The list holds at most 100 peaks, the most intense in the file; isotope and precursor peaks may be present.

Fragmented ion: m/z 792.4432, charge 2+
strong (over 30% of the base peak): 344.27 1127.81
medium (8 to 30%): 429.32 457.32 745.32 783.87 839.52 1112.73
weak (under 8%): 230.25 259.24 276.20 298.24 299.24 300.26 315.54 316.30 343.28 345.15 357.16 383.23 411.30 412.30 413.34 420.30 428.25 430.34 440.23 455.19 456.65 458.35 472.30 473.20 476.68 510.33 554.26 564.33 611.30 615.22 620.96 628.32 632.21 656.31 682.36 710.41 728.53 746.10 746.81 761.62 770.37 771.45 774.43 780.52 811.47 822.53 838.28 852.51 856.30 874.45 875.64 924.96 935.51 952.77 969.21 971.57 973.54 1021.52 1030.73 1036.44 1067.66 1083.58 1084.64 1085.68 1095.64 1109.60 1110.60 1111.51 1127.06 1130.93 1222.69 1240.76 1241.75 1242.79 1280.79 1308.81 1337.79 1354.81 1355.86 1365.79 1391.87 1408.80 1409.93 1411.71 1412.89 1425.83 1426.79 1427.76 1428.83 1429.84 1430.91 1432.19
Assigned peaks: y4 472.30, y5 +C[+57.0215] 632.21, y6 +L 745.32, y7 +E 874.45, y9 +GV 1030.73, y10 +P 1127.81, y11 +I 1240.76, b1 +[+229.1629]-N 344.27, b2 +I 457.32, b4 +PG 611.30, b5 +V 710.41, b6 +E 839.52, b7 +L 952.77, b8 +C[+57.0215] 1112.73, y4-NH3 455.19, a1 316.30, a2 429.32, b2 isotope 458.35, y4 isotope 473.20, y7 isotope 875.64, y11 isotope 1241.75
Top hit: [+229.1629]-NIPGVELC[+57.0215]PVTR
Reliability: near certain, 99%
PTMs: a TMT 6/10/11-plex tag on the N-terminus and carbamidomethylation on C8
Formula: C66[13C]4H119N18[15N]O20S
Calculated monoisotopic mass: 1582.8704 Da
Cleavages seen: 8 of 11
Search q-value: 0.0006
Protein match: 60S ribosomal protein L4-B (PAPYR_3199, A0ABQ8UQ40)
Neutral mass: 1582.872 Da
Order taken from the database: P9-R12

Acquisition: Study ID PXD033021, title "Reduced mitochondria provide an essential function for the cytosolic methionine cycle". Taxon: Paratrimastix pyriformis. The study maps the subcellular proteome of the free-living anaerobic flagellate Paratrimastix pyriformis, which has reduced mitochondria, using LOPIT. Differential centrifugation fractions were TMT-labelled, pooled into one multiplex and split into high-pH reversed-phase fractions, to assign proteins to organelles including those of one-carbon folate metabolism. Experimental condition: material: cells; tmt channels: differential centrifugation subcellular fractions (LOPIT). Peptides were generated by digestion with trypsin. The peptide ions were fragmented by CID; the mass spectrometer was Orbitrap Fusion. The fragment scans are low resolution (about ±0.5 m/z).